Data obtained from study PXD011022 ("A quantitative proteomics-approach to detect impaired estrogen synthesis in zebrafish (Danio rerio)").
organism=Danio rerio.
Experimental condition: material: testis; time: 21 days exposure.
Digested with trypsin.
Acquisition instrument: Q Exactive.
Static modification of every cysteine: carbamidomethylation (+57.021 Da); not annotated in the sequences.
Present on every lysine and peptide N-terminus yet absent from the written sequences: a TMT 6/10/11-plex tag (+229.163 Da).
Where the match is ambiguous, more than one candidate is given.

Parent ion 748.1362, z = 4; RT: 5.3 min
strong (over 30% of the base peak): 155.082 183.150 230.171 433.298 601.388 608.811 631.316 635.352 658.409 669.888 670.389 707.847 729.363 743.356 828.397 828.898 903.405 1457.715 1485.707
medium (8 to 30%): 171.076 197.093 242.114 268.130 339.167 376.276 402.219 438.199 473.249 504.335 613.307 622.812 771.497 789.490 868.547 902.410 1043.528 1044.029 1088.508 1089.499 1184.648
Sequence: GDRGETGPSGTP(ox)GAP(ox)GPP(ox)GAAGPIGPAGK - 0.35; alternatively something else - 0.65
Precursor neutral mass: 2988.516 Da
Matched peaks: [(658.409, "y5"), (601.388, "y4"), (230.171, "cleaved tag"), (743.356, "b14++"), (433.298, "y2"), (828.898, "b16++ 13C"), (155.082, "int GP"), (1485.707, "b14"), (707.847, "b13++"), (828.397, "b16++"), (608.811, "y26++++"), (1457.715, "a14"), (504.335, "y3"), (868.547, "y7"), (242.114, "int GPS"), (171.076, "int P(ox)G"), (268.130, "int P(ox)GP"), (376.276, "y1"), (622.812, "b11++"), (438.199, "int P(ox)GPP(ox)G"), (771.497, "y6"), (402.219, "b2"), (339.167, "int AP(ox)GP")]